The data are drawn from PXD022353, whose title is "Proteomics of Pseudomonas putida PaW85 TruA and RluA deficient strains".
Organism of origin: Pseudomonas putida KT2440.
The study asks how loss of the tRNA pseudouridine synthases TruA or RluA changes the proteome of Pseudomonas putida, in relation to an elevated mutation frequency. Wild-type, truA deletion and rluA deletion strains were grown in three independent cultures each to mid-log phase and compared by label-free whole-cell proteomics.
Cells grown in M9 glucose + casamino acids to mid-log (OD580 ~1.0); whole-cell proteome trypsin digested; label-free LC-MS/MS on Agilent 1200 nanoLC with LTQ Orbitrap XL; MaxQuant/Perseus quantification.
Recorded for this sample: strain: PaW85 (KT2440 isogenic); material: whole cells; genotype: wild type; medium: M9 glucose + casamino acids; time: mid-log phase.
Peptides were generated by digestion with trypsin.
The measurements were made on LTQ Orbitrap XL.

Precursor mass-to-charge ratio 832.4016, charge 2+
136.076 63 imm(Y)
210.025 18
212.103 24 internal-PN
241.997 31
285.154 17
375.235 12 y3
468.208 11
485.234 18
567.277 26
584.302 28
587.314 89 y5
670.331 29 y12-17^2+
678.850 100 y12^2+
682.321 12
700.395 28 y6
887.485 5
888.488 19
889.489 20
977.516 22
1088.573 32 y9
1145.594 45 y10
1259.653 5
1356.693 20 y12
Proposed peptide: SGYPNGPYQLPDSLR
Confidence: high
Molecular formula: C74H110N20O24; Calculated mass: 1662.8002 Da; Share of listed intensity explained: 66%; Bond coverage: 6 of 14; Observed mass: 1662.789 Da